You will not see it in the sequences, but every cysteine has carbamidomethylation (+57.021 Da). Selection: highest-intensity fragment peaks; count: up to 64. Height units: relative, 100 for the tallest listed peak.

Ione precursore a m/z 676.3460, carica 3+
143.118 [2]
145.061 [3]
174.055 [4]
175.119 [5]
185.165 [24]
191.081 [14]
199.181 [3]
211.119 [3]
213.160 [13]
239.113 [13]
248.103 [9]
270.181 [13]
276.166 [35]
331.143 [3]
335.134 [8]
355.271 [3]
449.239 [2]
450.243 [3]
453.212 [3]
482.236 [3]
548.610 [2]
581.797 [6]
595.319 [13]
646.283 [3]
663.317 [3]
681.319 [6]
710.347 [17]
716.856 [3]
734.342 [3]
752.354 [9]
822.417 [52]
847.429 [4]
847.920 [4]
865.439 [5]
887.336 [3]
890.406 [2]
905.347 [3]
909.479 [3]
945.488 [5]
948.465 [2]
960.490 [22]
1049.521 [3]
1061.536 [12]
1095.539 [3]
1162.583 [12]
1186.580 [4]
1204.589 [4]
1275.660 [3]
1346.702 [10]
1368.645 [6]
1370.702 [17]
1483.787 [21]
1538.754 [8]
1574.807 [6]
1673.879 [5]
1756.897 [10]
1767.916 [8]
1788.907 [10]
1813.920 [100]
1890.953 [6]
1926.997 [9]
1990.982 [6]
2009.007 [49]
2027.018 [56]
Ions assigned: 2027.018 prec; 960.490 y8; 710.347 y6; 595.319 y5; 239.113 b2; 1162.583 y10; 1061.536 y9; 1346.702 y12; 1788.907 y16; 752.354 b7; 581.797 y10^2+; 1574.807 y14; 681.319 b6; 945.488 y17^2+; 865.439 b8; 1673.879 y15; 175.119 y1; 847.429 b8-18; 1186.580 b11-18; 1204.589 b11; 482.236 y4; 1275.660 y11; 453.212 b4; 734.342 b7-18; 211.119 a2; 1049.521 b10-18; 716.856 b13^2+
Suggested sequence: HTDVLDAITTHLDIGSYR
Probability correct: 0.99
Modifications: none
Calculated monoisotopic mass: 2026.0120 Da
Share of listed intensity explained: 35%
Bonds covered: 14 of 17
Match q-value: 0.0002
Order not fixed by the main ion series: L5-D6, G15-Y17

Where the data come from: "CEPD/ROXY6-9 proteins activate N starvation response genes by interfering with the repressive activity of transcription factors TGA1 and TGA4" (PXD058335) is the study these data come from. Sample species: Arabidopsis thaliana. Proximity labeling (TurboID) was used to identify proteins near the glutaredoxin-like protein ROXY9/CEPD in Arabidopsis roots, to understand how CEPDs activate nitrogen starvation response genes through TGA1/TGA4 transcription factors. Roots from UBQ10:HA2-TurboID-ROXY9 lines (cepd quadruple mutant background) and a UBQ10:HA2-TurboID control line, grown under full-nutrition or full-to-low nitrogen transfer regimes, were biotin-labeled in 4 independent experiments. Cleavage enzyme: trypsin. Instrument | Q Exactive HF. Charge deconvolution was applied to those fragments whose charge was readable.